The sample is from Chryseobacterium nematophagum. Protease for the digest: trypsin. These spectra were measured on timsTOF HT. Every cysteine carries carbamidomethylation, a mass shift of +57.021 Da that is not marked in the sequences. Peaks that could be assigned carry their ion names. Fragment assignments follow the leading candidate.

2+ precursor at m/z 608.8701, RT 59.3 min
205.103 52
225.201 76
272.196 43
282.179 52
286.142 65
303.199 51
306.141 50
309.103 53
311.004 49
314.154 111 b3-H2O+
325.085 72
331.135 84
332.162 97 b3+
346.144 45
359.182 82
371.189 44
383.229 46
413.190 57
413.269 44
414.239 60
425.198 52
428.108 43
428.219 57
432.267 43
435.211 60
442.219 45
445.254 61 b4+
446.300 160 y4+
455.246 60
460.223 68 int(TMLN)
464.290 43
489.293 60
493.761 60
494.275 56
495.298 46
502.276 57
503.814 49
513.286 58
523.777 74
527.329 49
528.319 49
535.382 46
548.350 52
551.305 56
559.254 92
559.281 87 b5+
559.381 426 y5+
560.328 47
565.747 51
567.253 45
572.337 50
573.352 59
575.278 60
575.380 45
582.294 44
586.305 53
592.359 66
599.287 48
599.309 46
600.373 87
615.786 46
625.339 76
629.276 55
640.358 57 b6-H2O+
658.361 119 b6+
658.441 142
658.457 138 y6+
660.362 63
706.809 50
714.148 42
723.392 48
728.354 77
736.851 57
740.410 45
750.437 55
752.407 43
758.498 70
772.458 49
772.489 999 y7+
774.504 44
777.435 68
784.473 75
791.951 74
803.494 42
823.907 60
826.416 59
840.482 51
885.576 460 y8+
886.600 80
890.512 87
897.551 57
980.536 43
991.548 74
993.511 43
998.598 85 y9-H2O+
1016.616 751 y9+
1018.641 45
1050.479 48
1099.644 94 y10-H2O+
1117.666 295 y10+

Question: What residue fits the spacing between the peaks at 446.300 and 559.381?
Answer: It works out to 113.081, which fits leucine or isoleucine (L/I) (residue mass 113.084).

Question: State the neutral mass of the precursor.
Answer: Applying (m/z − 1.00728) × 2 yields 1215.726 Da.

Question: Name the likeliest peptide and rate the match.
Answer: VTMLNVLSVLK
Certainty: 99%

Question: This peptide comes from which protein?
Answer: NAD(P)H:quinone oxidoreductase (D1631_10975, A0A3M7THE4), residues 293 to 303; the same sequence is also encoded elsewhere (other genes: 1).